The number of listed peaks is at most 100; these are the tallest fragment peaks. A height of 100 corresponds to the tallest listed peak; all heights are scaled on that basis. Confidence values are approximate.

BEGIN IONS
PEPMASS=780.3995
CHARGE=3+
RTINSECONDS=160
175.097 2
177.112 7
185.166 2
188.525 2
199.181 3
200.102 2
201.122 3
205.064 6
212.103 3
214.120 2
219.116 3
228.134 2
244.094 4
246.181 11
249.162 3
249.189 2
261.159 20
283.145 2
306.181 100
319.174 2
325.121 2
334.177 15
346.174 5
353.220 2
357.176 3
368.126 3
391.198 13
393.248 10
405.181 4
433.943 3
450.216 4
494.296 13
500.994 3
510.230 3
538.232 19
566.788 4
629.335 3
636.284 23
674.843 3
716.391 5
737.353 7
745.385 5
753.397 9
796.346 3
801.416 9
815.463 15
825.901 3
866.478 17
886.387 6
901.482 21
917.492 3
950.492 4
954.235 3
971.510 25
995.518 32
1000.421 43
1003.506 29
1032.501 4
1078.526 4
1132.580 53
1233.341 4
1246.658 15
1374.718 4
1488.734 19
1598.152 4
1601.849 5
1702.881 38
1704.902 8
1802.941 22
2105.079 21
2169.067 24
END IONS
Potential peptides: {"[+57.0215]-LYGM[+15.9949]VTLDQIHEIMQTFVK": "75%"}
Fragment annotation: int(VT) = 201.12, int(GM[+15.9949]) = 205.06, int(DQ) = 244.09, y2+ = 246.18, a2+ = 306.18, b2+ = 334.18, int(LDQ) = 357.18, int(YGM[+15.9949]) = 368.13, b3+ = 391.20, y3+ = 393.25, int(GM[+15.9949]VT) = 405.18, y4+ = 494.30, b4+ = 538.23, y9++ = 566.79, b12++ = 737.35, y6+ = 753.40, y13++ = 801.42, y7+ = 866.48, y15++ = 901.48, y17-CH4SO++ = 971.51, y8+ = 995.52, y17++ = 1003.51, y9+ = 1132.58, y12+ = 1488.73, y13+ = 1601.85, y14+ = 1702.88, y18-CH4SO+ = 2105.08, y18+ = 2169.07

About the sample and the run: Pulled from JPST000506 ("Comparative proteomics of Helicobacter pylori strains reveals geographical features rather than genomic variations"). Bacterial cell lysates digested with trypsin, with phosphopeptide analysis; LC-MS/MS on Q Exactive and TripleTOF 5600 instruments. Proteolysis: trypsin.